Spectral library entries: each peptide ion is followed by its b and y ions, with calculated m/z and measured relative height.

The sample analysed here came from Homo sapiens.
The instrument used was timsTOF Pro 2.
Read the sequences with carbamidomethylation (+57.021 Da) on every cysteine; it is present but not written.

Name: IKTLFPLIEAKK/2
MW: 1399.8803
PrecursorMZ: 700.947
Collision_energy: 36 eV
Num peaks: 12
242.186 36 b2
343.234 96 b3
346.245 70 y3
456.318 100 b4
475.287 31 y4
603.386 46 b5
701.456 60 y6
798.508 59 y7
945.577 54 y8
1055.650 22 b9
1058.661 51 y9
1159.708 69 y10

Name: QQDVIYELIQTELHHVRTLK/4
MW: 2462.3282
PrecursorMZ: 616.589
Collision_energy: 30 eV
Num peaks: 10
471.220 44 b4
584.304 51 b5
617.357 100 y10(2+)
681.386 67 y11(2+)
737.928 46 y12(2+)
747.367 48 b6
794.470 69 y13(2+)
858.991 58 y14(2+)
876.410 33 b7
890.532 42 y7

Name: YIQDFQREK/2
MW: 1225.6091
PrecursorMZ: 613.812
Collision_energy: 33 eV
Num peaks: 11
277.155 37 b2
405.213 65 b3
432.257 49 y3
520.240 47 b4
560.315 53 y4
707.383 53 y5
822.410 100 y6
950.469 71 y7
951.468 66 b7
1063.553 24 y8
1080.511 14 b8

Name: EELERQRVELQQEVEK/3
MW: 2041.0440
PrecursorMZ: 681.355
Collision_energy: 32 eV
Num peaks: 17
276.155 95 y2
375.224 50 y3
501.219 69 b4
504.266 100 y4
585.299 33 b9(2+)
632.325 71 y5
641.841 55 b10(2+)
657.320 60 b5
705.870 74 b11(2+)
760.384 55 y6
769.900 52 b12(2+)
771.423 97 y12(2+)
834.421 19 b13(2+)
835.945 51 y13(2+)
873.468 61 y7
883.955 42 b14(2+)
948.477 77 b15(2+)

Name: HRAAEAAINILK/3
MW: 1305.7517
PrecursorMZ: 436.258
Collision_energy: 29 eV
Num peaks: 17
260.197 61 y2
294.167 32 b2
318.664 84 b6(2+)
354.183 92 b7(2+)
410.725 69 b8(2+)
436.242 73 b4
436.266 100 y8(2+)
467.746 83 b9(2+)
487.324 82 y4
565.284 45 b5
600.408 70 y5
636.321 73 b6
671.445 67 y6
707.358 74 b7
742.482 84 y7
820.442 56 b8
934.485 40 b9

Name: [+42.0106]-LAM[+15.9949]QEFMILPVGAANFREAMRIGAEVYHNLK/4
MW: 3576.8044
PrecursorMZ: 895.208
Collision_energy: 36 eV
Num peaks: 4
778.344 16 b6
909.384 70 b7
1222.137 100 y22(2+)
1338.677 49 b24(2+)

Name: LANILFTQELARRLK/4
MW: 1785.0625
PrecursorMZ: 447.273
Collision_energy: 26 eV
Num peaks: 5
412.255 55 b4
507.314 80 y8(2+)
557.838 45 y9(2+)
631.372 100 y10(2+)
687.914 89 y11(2+)

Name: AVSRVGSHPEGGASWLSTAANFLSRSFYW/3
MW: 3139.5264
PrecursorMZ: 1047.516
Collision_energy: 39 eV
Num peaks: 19
368.160 71 y2
510.765 67 b10(2+)
515.229 66 y3
602.261 46 y4
731.859 18 y12(2+)
758.362 8 y5
794.427 74 b8
796.402 100 b16(2+)
845.394 79 y6
925.961 47 b19(2+)
961.479 50 b20(2+)
1018.501 97 b21(2+)
1148.577 32 b23(2+)
1174.061 85 y21(2+)
1192.093 46 b24(2+)
1290.627 76 y10
1292.634 66 b14
1387.194 86 b27(2+)
1462.711 44 y12

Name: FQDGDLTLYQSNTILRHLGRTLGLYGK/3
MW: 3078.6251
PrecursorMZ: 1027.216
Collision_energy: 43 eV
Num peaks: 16
276.134 100 b2
367.198 60 y3
391.161 52 b3
448.183 34 b4
563.210 32 b5
676.294 73 b6
685.904 33 y12(2+)
890.425 17 b8
950.050 43 y17(2+)
1014.079 42 y18(2+)
1058.545 46 b18(2+)
1095.611 52 y19(2+)
1152.153 52 y20(2+)
1202.677 52 y21(2+)
1259.219 56 y22(2+)
1402.756 41 y25(2+)

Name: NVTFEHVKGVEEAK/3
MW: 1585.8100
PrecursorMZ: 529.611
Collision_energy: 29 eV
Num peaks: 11
347.193 26 y3
462.235 56 b4
498.777 56 y9(2+)
563.299 35 y10(2+)
632.325 37 y6
636.833 54 y11(2+)
687.357 100 y12(2+)
736.891 47 y13(2+)
760.420 43 y7
859.488 31 y8
996.547 63 y9

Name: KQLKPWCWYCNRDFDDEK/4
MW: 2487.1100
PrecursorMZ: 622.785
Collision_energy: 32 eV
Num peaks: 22
276.155 43 y2
370.245 14 b3
391.182 43 y3
391.240 53 b6(2+)
462.707 39 y7(2+)
471.255 23 b7(2+)
498.340 40 b4
595.393 18 b5
599.743 33 y9(2+)
645.826 38 b9(2+)
653.278 34 y5
681.275 47 y10(2+)
774.315 46 y11(2+)
781.472 24 b6
854.330 100 y12(2+)
918.427 32 b13(2+)
947.370 24 y13(2+)
995.896 62 y14(2+)
1038.449 20 y8
1049.475 36 b15(2+)
1198.479 20 y9
1361.543 20 y10

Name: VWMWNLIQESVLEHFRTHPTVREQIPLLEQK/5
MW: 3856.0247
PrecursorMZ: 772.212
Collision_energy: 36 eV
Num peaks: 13
286.155 100 b2
364.221 94 y6(2+)
404.214 51 y3
417.195 46 b3
517.298 52 y4
603.275 57 b4
717.318 10 b5
727.435 54 y6
775.949 43 y13(2+)
830.402 49 b6
895.002 63 y15(2+)
943.486 38 b7
1085.549 51 b17(2+)

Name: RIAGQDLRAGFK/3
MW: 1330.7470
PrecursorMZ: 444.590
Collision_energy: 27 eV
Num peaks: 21
294.181 68 y2
341.230 17 b3
346.216 89 y6(2+)
351.203 61 y3
398.251 78 b4
422.240 100 y4
455.764 17 b8(2+)
491.283 83 b9(2+)
519.794 91 b10(2+)
526.310 41 b5
578.341 64 y5
588.330 56 y11(2+)
593.328 73 b11(2+)
641.337 58 b6
691.425 35 y6
754.421 22 b7
806.452 31 y7
934.510 45 y8
991.532 26 y9
1038.580 38 b10
1062.569 23 y10

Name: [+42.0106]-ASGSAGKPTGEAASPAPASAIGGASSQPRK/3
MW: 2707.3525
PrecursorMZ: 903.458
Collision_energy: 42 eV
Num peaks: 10
345.140 55 b4
416.178 36 b5
799.394 71 b9
887.469 43 y9
911.453 100 b21(2+)
1054.540 93 y23(2+)
1071.591 57 y11
1127.533 85 b13
1158.623 90 y12
1214.565 83 b14